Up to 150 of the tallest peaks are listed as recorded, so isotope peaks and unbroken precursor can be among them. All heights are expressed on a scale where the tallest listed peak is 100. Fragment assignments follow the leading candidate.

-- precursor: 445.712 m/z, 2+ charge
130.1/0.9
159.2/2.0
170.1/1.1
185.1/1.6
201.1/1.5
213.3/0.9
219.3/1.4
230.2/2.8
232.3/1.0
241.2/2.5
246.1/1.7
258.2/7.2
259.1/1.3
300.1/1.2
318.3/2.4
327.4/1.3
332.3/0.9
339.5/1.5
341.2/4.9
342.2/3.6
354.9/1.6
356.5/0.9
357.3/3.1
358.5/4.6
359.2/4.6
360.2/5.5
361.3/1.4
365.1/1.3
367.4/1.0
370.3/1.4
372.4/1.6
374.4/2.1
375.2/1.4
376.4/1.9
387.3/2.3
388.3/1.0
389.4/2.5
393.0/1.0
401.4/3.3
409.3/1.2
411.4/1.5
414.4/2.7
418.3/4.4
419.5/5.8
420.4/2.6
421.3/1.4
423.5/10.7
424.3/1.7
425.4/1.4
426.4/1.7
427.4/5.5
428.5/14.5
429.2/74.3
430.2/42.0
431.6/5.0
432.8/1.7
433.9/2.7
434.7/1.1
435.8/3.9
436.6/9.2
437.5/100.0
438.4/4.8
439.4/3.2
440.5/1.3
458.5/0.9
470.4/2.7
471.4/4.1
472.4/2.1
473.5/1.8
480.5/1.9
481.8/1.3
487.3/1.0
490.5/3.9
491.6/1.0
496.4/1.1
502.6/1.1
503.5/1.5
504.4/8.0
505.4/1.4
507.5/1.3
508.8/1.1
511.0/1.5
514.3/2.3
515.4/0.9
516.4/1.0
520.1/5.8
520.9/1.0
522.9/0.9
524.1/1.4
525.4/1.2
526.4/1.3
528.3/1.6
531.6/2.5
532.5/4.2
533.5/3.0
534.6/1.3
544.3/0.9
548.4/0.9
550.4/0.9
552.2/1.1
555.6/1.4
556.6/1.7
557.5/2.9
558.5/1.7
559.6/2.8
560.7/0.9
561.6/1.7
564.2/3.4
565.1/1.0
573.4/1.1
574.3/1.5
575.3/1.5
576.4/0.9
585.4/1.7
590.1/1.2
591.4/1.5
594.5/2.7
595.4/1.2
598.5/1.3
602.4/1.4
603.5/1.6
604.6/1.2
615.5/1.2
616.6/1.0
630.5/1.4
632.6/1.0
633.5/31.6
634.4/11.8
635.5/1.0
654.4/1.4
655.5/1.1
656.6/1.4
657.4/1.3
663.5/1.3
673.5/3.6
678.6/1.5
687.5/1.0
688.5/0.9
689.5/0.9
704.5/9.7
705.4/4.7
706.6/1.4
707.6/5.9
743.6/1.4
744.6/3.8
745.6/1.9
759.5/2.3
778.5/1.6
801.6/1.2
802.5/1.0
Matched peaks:
y5 633.5
y5 M+1 634.4
y6 704.5
p-H2O(2+) 436.6
y4 504.4
b2 258.2
y6 M+1 705.4
a3 359.2
b6 744.6
a2 230.2
y3 318.3
b3 387.3
b6 M+1 745.6
y4 M+1 505.4
Leading candidate: WAEWNGK
Posterior probability: 0.85
Alternatives: other - 0.15
Molecular formula: C42H55N11O11; Bond coverage: 5 of 6; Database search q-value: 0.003; Stretches of unproven order: N5-G6

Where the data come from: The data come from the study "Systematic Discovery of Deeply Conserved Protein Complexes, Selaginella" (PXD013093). The sample was obtained from Selaginella moellendorffii. Sample conditions: run type: fraction series; material: green tissue; extract: native protein extract, size exclusion chromatography; fraction: SEC fraction 26. Digestion protease: trypsin. The data come from Orbitrap Fusion Lumos. Fragment masses are of low resolution, good to about 0.5 m/z.